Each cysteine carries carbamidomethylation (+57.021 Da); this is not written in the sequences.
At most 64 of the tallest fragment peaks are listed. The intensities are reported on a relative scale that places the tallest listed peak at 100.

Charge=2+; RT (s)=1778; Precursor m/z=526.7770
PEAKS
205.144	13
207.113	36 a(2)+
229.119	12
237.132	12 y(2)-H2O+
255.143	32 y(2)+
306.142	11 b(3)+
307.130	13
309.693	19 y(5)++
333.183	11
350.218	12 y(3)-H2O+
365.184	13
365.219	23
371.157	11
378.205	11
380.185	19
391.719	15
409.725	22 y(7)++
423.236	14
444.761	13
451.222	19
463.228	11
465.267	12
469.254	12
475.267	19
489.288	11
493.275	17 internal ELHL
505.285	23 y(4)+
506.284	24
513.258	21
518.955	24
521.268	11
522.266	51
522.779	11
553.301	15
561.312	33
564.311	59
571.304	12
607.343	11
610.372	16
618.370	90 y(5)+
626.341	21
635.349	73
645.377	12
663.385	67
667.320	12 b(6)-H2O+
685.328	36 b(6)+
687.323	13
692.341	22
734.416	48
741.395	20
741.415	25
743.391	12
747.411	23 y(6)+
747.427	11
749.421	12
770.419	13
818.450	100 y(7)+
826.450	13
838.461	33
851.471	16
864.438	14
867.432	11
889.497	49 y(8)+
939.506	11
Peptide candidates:
1) YAAELHLVH (almost certain, 99%)
Chemical formula: C49H73N13O13 | Precursor error: -5.3 ppm | Share of listed intensity explained: 33% | Cleavages seen: 7 of 8 | Neutral mass: 1051.539 Da | Order not shown by the fragments: V8-H9

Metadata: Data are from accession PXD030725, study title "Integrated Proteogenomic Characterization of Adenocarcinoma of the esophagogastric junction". Sample organism: Homo sapiens. Recorded for this sample: material: esophagogastric junction tissue. The digestion used trypsin. MS instrument: autoflex.